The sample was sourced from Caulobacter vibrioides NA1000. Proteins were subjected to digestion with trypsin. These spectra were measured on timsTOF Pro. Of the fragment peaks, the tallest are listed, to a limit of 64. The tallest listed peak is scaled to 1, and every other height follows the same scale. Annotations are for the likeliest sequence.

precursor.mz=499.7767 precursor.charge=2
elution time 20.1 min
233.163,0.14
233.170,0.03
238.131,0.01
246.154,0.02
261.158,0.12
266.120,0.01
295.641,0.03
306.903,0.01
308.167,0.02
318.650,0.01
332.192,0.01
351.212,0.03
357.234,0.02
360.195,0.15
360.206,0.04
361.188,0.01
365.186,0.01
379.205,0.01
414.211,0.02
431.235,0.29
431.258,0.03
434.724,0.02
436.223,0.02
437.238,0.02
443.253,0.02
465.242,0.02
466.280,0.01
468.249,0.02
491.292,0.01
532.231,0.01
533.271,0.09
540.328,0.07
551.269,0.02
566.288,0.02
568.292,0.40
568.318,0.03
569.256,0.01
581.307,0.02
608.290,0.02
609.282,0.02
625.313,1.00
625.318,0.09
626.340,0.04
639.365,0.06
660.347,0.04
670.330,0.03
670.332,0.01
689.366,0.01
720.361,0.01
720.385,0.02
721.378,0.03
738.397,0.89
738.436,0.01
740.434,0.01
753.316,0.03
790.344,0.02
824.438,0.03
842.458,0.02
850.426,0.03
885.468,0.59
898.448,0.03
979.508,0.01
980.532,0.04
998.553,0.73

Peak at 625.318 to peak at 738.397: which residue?
The step is 113.079; leucine or isoleucine (L/I) has residue mass 113.084 and matches it.

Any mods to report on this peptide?
No modification to report.

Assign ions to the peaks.
246.15 y2 | 360.20 y4 | 431.24 y5 | 568.29 y6 | 625.32 y7 | 738.40 y8 | 885.47 y9 | 261.16 b2 | 431.26 b4 | 568.32 b5 | 639.37 b6 | 824.44 b9 | 414.21 y5-NH3 | 551.27 y6-NH3 | 608.29 y7-NH3 | 721.38 y8-NH3 | 361.19 y8-NH3 2+ | 434.72 y9-NH3 2+ | 233.16 a2 | 540.33 a5 | 998.55 parent | 379.21 IGHA internal

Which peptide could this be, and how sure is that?
IFIGHAGGAR
Match probability: 99%
Close rivals: none

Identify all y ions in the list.
y2, y4, y5, y6, y7, y8 and y9.

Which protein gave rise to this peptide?
Histidinol-phosphatase (CCNA_02335, A0A0H3CA67), residues 139 to 148.

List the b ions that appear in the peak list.
b2, b4, b5, b6 and b9.